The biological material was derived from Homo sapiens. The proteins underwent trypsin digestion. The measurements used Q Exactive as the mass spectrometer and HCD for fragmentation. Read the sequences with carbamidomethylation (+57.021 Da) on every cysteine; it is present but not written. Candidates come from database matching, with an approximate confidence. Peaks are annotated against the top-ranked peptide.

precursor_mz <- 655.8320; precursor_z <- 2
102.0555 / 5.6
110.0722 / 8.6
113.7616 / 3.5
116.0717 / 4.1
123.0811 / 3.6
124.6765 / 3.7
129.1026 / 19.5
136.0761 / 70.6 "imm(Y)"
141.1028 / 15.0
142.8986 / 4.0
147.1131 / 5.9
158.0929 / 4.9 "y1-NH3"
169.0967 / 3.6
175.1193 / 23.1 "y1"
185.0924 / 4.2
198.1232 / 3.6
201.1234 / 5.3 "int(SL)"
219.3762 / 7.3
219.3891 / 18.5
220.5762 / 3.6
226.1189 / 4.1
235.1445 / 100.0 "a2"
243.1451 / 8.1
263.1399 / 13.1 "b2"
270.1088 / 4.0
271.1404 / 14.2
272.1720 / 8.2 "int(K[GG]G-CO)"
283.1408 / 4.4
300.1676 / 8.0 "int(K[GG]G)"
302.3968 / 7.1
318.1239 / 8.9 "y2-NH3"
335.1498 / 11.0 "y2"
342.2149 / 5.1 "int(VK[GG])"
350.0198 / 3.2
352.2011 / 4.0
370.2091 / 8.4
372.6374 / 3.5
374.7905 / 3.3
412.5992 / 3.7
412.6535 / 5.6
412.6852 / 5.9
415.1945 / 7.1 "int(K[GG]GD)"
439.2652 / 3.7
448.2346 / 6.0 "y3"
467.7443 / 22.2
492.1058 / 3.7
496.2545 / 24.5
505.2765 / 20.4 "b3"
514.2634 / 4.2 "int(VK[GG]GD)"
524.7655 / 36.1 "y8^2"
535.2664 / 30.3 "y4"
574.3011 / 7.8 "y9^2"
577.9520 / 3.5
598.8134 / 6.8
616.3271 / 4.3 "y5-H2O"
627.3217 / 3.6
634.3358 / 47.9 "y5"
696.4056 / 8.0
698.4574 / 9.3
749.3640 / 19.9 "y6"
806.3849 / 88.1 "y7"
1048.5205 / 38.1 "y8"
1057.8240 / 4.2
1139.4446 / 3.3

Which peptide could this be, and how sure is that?
#1 YVK[GG]GDVSLCR | 99%